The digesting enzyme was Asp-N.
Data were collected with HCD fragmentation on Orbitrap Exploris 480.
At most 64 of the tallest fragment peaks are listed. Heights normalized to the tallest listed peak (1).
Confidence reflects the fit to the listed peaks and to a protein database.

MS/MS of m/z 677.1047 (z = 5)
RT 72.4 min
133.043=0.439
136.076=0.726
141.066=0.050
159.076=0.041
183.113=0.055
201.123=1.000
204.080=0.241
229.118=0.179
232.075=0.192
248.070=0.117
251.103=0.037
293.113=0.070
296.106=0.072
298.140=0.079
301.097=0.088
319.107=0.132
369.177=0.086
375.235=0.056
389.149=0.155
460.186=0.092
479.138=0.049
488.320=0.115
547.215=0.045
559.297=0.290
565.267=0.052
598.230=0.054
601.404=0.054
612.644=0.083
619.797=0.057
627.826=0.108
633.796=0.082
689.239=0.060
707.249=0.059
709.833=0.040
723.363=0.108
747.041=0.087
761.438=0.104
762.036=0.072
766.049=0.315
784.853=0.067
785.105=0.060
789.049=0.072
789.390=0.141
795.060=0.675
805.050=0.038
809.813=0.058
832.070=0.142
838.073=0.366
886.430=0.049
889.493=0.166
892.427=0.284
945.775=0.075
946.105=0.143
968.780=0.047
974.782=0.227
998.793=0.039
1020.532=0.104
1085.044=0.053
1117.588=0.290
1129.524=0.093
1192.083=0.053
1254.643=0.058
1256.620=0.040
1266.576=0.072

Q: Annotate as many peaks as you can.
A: y3 +TRV at 375.24, y4 +L at 488.32, y5 +I at 601.40, y6 +C(+57.02) at 761.44, y7 +Q at 889.49, y8 +M at 1020.53, y9 +P at 1117.59, y9 2+ at 559.30, y10 +H at 1254.64, y10 2+ at 627.83, y18 3+ at 723.36, y19 3+ +A at 747.04, y20 3+ +G at 766.05, y21 2+ +S at 1192.08, y21 3+ at 795.06, y22 3+ +E at 838.07, y23 3+ +Y at 892.43, y24 3+ +C(+57.02) at 945.78, y25 3+ +S at 974.78, b2 +DL at 229.12, b3 +C(+57.02) at 389.15, b4 +A at 460.19, b5 +S at 547.22, b6 +C(+57.02) at 707.25, b6-H2O at 689.24, a2 at 201.12, internal-AS-H2O at 141.07, internal-AS at 159.08, internal-C(+57.02)A-CO at 204.08, internal-C(+57.02)A at 232.08, internal-SC(+57.02) at 248.07, internal-YE at 293.11, internal-C(+57.02)AS-H2O at 301.10, internal-C(+57.02)AS at 319.11, internal-C(+57.02)ASC(+57.02) at 479.14, imm(C(cam)) at 133.04, imm(Y) at 136.08, y24 3+ 13C at 946.11

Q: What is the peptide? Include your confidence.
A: DLC(+57.02)ASC(+57.02)YESGATTTRHTTDHPMQC(+57.02)ILTRV (very strong, 99%)

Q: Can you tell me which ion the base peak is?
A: That's a2 at m/z 201.123, in other words the first 2 residues (DL), charge 1+, minus CO.

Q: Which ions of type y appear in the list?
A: y3, y4, y5, y6, y7, y8, y9, y10, y18, y19, y20, y21, y22, y23, y24 and y25.

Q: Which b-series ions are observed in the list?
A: b2, b3, b4, b5 and b6.

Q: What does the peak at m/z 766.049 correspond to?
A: m/z 766.049, ion y20 3+, the last 20 residues (GATTTRHTTDHPMQCILTRV), charge 3+.